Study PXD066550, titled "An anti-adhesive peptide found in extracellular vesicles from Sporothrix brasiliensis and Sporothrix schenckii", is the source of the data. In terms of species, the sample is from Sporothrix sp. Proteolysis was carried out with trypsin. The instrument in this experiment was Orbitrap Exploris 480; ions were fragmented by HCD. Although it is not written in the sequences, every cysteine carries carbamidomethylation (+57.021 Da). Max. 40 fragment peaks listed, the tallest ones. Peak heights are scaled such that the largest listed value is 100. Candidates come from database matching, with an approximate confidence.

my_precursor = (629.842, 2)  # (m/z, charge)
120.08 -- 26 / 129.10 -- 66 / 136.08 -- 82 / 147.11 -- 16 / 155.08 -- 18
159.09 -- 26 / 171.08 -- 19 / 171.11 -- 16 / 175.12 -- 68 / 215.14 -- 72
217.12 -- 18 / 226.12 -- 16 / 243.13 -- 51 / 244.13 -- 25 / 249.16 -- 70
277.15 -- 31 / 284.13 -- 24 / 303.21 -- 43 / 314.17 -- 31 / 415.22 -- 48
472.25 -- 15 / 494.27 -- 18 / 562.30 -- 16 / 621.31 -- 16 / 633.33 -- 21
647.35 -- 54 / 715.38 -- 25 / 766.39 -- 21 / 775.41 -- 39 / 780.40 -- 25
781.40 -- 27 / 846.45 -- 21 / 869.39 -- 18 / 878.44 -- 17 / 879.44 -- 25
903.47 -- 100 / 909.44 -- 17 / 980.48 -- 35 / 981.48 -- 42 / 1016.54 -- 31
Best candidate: ELIGAQGSTINR
Match confidence: firm
PTMs: none
Calculated monoisotopic mass: 1257.6677 Da
Intensity explained: 30%
Bonds covered: 6 of 11
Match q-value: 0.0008
Neutral mass: 1257.669 Da
Stretches of unproven order: E1-L2, G7-N11
Fragment annotation: y1+ (175.12), a2+ (215.14), b2+ (243.13), y6+ (647.35), y7+ (775.41), y8+ (846.45), y9+ (903.47)